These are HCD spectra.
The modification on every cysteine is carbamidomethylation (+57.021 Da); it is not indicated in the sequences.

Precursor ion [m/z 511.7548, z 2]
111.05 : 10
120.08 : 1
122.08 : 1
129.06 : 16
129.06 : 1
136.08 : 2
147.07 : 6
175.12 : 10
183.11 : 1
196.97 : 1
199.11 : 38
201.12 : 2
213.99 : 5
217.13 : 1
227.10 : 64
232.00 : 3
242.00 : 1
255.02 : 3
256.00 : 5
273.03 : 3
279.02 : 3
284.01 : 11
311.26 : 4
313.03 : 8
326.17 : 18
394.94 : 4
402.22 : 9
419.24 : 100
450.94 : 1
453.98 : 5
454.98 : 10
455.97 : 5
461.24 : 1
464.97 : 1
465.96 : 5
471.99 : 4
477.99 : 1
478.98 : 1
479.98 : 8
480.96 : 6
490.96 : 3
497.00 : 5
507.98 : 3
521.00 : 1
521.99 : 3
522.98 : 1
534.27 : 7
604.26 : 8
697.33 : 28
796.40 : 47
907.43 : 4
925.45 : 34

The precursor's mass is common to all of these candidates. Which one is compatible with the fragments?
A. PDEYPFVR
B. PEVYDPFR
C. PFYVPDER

B, namely PEVYDPFR. b and y ions with a match: 2 for A, 9 for B and 2 for C.

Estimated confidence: very strong, 99%
Interpreted peaks:
120.08 → imm. F
136.08 → imm. Y
175.12 → y1+
199.11 → a2+
227.10 → b2+
326.17 → b3+
402.22 → y3-NH3+
419.24 → y3+
534.27 → y4+
604.26 → b5+
697.33 → y5+
796.40 → y6+
907.43 → y7-H2O+
925.45 → y7+